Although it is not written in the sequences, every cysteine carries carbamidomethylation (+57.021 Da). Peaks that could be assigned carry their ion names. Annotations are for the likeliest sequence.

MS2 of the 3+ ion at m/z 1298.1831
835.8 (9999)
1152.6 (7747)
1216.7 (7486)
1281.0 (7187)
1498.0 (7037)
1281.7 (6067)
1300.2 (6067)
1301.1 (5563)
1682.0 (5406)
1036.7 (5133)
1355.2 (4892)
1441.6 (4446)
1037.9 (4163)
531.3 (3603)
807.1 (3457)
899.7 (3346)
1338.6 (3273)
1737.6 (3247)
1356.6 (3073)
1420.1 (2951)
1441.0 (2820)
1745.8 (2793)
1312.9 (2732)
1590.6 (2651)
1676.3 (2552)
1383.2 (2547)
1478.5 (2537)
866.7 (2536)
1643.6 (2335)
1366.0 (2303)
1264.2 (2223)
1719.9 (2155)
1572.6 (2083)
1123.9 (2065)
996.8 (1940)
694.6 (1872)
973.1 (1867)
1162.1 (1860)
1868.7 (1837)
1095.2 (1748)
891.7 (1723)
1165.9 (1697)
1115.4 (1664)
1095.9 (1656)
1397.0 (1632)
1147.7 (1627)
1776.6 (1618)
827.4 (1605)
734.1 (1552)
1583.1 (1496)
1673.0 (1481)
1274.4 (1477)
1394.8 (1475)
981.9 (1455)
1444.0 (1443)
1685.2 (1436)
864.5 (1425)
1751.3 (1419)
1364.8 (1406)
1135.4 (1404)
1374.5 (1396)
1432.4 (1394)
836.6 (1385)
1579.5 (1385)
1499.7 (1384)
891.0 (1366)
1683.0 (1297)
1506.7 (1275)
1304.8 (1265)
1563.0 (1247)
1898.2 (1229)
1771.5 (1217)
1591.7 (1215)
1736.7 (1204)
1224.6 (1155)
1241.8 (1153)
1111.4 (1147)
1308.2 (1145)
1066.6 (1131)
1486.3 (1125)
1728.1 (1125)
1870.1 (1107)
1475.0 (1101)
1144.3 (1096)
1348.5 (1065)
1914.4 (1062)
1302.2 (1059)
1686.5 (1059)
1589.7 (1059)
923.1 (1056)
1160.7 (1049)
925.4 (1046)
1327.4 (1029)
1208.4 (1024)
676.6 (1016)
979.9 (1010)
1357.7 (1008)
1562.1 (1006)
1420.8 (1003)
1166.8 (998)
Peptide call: unidentified

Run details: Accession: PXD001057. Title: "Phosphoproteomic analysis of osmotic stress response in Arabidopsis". The sample analysed here came from Arabidopsis thaliana. Sample conditions: strain: Columbia-0; genotype: wild type; time: 10 d growth, 5 min treatment; medium: modified Murashige and Skoog liquid medium with 1% sucrose; extract: soluble fraction, phosphopeptides enriched by TiO2; fraction: SCX fraction 7. Run on LTQ Orbitrap. Low-resolution MS/MS; allow 0.5 m/z on fragment masses.